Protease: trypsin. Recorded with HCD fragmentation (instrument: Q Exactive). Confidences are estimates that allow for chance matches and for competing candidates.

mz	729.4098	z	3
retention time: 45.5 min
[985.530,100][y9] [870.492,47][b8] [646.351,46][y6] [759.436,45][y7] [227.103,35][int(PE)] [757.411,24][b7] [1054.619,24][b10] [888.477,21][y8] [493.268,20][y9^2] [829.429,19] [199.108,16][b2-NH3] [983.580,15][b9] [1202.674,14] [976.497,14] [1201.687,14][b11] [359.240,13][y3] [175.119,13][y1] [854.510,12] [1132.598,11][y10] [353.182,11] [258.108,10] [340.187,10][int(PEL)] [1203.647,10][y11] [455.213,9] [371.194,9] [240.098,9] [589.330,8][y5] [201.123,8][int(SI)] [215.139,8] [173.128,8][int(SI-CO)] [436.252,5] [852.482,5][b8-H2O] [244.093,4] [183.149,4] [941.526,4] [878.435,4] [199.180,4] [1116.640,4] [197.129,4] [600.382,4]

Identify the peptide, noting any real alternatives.
1. KSIVAEELIAFPELGTEAIR: firm, 99%